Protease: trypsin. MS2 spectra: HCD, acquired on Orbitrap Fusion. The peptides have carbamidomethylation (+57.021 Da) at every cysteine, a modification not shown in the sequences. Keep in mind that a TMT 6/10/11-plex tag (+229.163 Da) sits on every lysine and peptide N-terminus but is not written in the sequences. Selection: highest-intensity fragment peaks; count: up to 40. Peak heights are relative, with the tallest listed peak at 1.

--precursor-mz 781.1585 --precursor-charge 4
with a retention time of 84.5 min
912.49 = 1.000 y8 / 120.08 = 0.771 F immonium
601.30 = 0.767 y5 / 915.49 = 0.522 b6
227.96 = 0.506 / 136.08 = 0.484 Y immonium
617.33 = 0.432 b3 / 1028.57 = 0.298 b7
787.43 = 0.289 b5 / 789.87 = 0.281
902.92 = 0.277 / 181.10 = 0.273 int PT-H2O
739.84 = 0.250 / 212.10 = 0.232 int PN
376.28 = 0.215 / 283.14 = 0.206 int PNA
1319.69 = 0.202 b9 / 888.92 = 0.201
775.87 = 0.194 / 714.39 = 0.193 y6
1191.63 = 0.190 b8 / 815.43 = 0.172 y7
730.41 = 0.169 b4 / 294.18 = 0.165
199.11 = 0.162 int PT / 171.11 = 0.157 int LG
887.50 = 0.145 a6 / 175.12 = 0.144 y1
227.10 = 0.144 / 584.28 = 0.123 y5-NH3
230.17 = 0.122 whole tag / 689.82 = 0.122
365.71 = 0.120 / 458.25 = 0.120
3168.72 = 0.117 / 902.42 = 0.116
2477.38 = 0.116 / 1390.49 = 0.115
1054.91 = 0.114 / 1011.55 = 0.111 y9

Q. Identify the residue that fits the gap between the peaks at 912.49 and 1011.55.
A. For a gap of 99.06, the match is valine (V), with residue mass 99.07.

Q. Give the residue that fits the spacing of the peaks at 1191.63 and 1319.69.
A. Here the gap is 128.06, a match for glutamine (Q) with its residue mass of 128.06.

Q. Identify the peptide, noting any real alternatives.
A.
1. MQQLGQIYQPNAASGFFVPTLPSNQR, high, 99%

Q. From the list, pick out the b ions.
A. b3, b4, b5, b6, b7, b8 and b9.

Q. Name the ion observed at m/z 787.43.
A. Identity of m/z 787.43: b5 - the first 5 residues (MQQLG), charge 1+.

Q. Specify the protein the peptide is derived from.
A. Polyadenylate-binding protein (pAbp, P21187), residues 385 to 410.

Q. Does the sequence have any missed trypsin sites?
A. There are none.